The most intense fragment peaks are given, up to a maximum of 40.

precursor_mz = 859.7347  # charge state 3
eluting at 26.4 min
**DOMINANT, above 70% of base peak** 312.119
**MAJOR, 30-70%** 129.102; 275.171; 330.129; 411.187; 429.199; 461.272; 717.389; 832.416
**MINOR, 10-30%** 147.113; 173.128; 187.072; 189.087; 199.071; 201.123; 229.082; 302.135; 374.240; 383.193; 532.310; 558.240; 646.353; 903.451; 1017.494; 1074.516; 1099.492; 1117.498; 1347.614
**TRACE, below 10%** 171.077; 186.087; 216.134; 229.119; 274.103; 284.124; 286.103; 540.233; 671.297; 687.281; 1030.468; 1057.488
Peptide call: (ac)-ADTVEESKQSISGEGNADANASVGAK (very high, 99%)
PTMs: acetylation on the N-terminus | Formula: C103H169N31O46 | Precursor mass error: -0.6 ppm | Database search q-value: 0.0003 | Order not fixed by the main ion series: A1-D2, S7-Q9, S12-E14, G24-A25
Peak labels: {"312.119": "b3-H2O", "411.187": "b4-H2O", "330.129": "b3", "832.416": "y9", "275.171": "y3", "717.389": "y8", "429.199": "b4", "129.102": "y1-H2O", "461.272": "y5", "903.451": "y10", "229.082": "b2", "374.240": "y4", "646.353": "y7", "532.310": "y6", "1074.516": "y12", "558.240": "b5", "187.072": "GE internal", "1099.492": "b10-H2O", "302.135": "a3", "147.113": "y1", "201.123": "y2-NH3", "1117.498": "b10", "1347.614": "y15", "1017.494": "y11", "216.134": "SK internal", "687.281": "b6", "186.087": "NA internal", "274.103": "SGE internal", "540.233": "b5-H2O", "1030.468": "b9", "229.119": "VE internal", "1057.488": "y12-NH3"}

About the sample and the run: Sample conditions: organism: Alternaria alternata; material: resting conidia. Digestion was done with trypsin. Spectra from Q Exactive.